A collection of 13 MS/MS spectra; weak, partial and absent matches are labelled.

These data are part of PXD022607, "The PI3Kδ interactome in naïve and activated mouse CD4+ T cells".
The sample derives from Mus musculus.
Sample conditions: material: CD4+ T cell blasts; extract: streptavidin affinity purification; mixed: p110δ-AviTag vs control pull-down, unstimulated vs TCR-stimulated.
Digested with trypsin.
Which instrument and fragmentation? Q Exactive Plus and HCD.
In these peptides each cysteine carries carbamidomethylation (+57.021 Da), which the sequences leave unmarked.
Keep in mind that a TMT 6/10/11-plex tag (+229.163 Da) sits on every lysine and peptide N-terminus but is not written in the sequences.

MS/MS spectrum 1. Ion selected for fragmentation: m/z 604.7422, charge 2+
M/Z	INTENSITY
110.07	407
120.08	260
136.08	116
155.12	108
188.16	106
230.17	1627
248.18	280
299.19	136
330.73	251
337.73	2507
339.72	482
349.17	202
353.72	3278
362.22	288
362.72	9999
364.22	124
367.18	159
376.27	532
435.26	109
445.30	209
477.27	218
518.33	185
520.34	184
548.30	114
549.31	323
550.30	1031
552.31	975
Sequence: unidentified
Measured neutral mass: 1207.470 Da

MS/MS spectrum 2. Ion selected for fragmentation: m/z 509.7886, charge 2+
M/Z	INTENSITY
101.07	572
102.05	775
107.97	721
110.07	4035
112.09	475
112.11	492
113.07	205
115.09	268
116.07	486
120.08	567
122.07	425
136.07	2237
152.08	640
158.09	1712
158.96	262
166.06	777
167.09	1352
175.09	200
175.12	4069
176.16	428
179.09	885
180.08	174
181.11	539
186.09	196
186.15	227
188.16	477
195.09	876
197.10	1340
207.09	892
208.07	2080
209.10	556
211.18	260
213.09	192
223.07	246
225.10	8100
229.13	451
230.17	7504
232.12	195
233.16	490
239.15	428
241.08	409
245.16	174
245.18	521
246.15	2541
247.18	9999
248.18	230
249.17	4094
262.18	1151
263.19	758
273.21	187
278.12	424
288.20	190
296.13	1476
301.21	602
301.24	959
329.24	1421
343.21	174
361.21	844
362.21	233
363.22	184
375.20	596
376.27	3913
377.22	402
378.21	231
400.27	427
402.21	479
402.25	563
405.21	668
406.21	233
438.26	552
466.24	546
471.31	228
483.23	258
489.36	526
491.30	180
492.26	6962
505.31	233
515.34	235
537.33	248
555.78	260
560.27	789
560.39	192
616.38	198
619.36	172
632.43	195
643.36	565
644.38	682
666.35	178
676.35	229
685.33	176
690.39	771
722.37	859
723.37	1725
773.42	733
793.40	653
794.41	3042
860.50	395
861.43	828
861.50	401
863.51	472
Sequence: ATLEEAR
Confidence: 60%
Competing matches: something unlisted - 40%
Measured neutral mass: 1017.563 Da
Explained peaks: whole tag 230.17 | y1 175.12 | y2 246.15 | y1-NH3 158.09 | imm. E 102.05 | b5 773.42 | b4 644.38 | b1 301.21 | y3 375.20 | b2 402.25 | imm. R-NH3 112.09 | y2-NH3 229.13 | b3 515.34 | a4 616.38 | a1 273.21

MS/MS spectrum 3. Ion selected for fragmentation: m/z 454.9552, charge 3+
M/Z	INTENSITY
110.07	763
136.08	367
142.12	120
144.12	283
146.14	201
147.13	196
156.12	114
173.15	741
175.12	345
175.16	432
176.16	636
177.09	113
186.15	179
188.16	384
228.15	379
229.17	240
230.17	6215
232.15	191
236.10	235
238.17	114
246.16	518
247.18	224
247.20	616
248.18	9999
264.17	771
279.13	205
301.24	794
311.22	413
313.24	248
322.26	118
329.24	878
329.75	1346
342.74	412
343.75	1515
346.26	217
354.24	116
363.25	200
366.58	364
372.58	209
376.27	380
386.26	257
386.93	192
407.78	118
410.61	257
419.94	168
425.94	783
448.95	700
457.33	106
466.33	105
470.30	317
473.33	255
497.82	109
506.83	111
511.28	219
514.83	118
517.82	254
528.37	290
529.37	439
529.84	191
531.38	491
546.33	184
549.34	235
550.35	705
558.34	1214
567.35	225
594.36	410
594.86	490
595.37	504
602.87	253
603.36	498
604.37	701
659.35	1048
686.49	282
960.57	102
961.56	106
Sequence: no confident match
Measured neutral mass: 1361.844 Da

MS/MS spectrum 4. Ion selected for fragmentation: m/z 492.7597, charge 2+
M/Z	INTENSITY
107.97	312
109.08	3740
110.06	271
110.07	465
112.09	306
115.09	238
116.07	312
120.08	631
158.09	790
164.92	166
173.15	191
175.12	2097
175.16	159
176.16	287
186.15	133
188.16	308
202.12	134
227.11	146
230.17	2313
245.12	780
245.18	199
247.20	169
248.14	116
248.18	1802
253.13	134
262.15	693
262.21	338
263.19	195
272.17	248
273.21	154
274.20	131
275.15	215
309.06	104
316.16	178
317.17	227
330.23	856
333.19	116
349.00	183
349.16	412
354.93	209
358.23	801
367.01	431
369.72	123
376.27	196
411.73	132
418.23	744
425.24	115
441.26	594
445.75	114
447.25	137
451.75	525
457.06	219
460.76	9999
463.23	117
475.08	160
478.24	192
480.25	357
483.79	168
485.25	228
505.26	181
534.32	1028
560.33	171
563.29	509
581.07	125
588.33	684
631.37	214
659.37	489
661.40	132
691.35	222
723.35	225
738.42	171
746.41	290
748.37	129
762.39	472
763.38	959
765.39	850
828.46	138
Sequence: unknown
Measured neutral mass: 983.505 Da

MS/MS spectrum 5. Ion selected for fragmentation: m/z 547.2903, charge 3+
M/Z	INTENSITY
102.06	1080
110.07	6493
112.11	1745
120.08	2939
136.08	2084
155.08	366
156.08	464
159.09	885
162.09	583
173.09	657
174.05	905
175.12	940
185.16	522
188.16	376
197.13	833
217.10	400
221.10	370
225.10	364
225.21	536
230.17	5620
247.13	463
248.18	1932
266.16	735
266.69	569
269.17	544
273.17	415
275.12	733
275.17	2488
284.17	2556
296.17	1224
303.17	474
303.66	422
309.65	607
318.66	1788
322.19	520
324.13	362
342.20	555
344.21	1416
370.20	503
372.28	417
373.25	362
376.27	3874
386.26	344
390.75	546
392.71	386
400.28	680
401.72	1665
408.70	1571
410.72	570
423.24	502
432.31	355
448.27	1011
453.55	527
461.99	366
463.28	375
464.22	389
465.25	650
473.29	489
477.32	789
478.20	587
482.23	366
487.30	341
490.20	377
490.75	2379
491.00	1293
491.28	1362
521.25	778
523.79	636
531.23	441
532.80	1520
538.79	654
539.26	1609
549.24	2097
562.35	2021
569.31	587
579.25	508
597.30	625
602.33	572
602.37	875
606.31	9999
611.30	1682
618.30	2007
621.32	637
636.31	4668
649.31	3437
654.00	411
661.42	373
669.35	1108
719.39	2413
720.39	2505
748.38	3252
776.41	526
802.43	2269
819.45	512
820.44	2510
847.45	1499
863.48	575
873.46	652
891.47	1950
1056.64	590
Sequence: no peptide assigned
Measured neutral mass: 1638.849 Da

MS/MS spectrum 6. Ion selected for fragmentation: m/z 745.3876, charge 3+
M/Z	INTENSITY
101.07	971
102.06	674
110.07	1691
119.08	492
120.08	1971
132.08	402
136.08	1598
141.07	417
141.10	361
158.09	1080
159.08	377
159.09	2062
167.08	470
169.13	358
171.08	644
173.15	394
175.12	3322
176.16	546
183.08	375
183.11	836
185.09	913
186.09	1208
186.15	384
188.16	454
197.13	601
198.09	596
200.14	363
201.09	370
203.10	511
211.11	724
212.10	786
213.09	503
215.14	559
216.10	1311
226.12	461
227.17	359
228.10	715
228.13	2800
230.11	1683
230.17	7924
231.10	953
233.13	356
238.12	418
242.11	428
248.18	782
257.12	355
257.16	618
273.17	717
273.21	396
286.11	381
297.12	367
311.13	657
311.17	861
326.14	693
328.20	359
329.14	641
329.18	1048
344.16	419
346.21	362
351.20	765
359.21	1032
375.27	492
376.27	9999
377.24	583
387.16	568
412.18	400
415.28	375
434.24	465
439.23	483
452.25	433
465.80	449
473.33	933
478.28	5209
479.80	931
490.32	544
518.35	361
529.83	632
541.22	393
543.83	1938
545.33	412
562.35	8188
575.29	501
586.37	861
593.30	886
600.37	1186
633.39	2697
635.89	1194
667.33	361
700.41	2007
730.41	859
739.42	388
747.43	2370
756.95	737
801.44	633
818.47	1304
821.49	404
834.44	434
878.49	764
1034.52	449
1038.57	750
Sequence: no confident match
Measured neutral mass: 2233.141 Da

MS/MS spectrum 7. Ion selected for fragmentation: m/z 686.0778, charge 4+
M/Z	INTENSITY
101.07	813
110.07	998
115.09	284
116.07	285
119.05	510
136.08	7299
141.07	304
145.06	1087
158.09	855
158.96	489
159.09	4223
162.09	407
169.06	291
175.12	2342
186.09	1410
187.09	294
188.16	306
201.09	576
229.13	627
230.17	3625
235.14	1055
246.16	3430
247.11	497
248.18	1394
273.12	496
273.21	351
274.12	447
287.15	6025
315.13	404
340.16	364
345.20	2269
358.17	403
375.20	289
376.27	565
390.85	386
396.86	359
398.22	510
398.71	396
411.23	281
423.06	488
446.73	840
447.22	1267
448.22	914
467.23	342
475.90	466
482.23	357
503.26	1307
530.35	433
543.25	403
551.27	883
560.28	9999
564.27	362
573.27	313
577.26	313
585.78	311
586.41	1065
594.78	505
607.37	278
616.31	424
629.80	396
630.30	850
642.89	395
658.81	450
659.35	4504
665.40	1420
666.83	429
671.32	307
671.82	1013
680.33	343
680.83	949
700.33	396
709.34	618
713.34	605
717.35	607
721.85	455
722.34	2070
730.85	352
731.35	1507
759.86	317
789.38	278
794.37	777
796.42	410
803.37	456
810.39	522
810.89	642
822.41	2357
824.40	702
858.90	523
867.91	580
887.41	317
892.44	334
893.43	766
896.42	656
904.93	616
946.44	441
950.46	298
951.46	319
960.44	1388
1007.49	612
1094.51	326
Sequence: no reliable match
Measured neutral mass: 2740.282 Da

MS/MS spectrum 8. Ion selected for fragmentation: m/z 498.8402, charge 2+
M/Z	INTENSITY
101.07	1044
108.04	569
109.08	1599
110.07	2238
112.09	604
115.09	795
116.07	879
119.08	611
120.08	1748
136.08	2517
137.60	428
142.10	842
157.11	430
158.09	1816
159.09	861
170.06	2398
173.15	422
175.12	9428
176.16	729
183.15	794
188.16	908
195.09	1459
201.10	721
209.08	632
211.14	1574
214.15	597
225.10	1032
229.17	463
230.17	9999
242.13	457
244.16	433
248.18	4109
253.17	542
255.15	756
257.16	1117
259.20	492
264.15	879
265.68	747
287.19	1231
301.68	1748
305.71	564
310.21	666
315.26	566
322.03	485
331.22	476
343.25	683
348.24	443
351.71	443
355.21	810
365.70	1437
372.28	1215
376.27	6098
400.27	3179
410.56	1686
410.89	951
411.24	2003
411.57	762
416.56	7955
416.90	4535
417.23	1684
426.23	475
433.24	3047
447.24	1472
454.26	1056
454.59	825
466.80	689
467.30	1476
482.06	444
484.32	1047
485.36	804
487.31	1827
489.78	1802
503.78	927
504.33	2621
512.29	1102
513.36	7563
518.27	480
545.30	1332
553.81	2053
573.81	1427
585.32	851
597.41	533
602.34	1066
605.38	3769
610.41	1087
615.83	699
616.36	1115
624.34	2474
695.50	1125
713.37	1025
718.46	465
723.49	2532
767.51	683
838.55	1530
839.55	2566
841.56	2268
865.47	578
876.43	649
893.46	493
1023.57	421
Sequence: GLLPLVR
Confidence: 75%
Competing matches: something unlisted - 25%
Measured neutral mass: 995.666 Da
Explained peaks: whole tag 230.17 | y1 175.12 | b3 513.36 | b2 400.27 | b5 723.49 | y1-NH3 158.09 | y4-NH3 467.30 | b1 287.19 | a2 372.28 | a5 695.50 | y2-NH3 257.16 | b4 610.41 | y4 484.32 | a3 485.36 | internal PLV 310.21 | imm. R-NH3 112.09 | y5 597.41 | a1 259.20 | y1-H2O 157.11

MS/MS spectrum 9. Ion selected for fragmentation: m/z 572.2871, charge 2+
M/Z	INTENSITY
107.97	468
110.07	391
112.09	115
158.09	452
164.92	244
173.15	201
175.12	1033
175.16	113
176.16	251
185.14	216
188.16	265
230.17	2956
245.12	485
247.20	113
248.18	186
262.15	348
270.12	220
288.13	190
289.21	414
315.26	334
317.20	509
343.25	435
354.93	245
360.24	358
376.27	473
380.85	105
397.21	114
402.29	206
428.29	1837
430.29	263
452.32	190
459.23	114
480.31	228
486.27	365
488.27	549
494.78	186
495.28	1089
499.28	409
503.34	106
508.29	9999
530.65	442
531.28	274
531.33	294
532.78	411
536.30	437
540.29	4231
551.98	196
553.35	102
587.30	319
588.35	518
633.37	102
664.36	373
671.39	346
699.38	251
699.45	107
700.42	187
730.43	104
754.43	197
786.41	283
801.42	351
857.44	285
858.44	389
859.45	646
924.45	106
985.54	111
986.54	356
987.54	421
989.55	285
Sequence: SLTGM[Oxidation]M[Oxidation]SR
Confidence: 85%
Competing matches: something unlisted - 15%
Molecular formula: C42[13C]4H83N12[15N]O16S2 | Theoretical neutral mass: 1142.5627 Da | Protein's organism: Mus musculus | Measured neutral mass: 1142.560 Da | Residues whose order the peaks leave open: none
Explained peaks: p-CH4SO++ 540.29 | whole tag 230.17 | y1 175.12 | b4 588.35 | b1 317.20 | y2-NH3 245.12 | y1-NH3 158.09 | a1 289.21 | y2 262.15 | b5-CH4SO 671.39 | b3 531.33 | b2 430.29 | a2 402.29 | imm. R-NH3 112.09 | a3 503.34

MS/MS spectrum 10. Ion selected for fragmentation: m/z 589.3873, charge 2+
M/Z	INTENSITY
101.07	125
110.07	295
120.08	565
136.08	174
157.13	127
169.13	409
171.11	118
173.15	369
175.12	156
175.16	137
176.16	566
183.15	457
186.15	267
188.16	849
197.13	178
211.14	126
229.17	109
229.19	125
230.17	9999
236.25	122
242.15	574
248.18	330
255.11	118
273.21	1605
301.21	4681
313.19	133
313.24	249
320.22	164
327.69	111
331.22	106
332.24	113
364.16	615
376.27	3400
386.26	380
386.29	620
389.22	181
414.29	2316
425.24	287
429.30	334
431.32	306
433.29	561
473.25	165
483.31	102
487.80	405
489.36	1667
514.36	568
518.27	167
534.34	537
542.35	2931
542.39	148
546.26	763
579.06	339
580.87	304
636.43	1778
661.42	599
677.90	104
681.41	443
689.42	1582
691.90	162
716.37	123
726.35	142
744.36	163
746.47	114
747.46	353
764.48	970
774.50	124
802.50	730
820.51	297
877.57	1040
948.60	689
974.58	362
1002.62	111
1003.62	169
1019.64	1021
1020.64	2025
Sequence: unknown
Measured neutral mass: 1176.760 Da

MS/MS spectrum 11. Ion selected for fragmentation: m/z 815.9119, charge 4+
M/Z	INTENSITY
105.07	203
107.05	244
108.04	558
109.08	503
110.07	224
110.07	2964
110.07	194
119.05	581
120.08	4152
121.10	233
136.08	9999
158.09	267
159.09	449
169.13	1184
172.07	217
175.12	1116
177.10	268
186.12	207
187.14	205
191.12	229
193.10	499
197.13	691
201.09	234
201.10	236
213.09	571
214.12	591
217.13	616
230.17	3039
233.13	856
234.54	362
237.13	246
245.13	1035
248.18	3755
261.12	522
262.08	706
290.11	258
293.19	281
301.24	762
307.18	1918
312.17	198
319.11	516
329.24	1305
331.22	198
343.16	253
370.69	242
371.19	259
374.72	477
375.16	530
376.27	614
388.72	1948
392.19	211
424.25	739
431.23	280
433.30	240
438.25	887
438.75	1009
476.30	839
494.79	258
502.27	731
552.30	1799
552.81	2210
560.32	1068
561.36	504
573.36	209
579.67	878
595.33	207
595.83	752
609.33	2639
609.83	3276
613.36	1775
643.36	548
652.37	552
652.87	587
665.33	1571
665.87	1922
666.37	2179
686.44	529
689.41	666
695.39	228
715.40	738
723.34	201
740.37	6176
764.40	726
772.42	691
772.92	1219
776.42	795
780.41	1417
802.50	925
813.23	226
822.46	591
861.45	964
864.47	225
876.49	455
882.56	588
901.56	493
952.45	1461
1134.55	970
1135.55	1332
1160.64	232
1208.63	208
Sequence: none found
Measured neutral mass: 3259.618 Da

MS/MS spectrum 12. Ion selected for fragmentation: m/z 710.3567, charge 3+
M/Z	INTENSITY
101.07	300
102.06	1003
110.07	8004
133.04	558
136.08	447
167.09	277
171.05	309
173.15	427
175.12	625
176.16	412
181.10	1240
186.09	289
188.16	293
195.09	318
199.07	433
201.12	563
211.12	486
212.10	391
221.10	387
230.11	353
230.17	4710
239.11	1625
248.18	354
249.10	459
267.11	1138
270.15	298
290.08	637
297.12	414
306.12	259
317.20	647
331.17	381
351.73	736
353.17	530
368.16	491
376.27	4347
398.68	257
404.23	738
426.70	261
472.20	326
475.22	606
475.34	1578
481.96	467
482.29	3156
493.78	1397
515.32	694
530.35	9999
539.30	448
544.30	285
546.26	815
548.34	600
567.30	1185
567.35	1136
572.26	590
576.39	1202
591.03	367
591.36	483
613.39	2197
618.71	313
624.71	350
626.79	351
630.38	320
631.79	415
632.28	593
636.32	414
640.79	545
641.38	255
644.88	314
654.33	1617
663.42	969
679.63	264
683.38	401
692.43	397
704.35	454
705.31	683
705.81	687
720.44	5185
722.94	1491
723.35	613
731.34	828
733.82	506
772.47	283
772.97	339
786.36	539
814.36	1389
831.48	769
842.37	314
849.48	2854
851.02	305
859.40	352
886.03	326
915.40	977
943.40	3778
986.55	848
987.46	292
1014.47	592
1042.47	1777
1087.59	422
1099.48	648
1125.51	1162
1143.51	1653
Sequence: no peptide assigned
Measured neutral mass: 2128.048 Da

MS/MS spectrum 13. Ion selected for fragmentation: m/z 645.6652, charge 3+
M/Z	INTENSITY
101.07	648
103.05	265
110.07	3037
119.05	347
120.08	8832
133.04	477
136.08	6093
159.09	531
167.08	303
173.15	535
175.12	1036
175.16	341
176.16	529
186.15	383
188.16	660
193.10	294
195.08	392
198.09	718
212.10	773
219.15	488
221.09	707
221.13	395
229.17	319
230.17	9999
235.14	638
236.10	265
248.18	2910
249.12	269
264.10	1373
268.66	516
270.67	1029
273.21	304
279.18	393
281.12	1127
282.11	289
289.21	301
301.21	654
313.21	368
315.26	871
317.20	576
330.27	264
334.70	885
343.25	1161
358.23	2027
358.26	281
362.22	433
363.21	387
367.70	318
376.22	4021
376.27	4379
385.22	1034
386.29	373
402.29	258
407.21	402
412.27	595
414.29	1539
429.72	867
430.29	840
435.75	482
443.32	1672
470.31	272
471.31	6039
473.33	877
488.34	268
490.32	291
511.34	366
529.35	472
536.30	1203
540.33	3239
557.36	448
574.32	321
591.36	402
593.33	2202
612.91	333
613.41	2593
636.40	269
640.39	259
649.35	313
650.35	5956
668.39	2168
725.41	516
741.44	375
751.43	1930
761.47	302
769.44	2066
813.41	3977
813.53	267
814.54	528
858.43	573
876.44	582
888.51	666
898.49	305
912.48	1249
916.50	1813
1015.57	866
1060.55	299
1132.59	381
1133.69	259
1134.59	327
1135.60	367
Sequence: no peptide assigned
Measured neutral mass: 1933.974 Da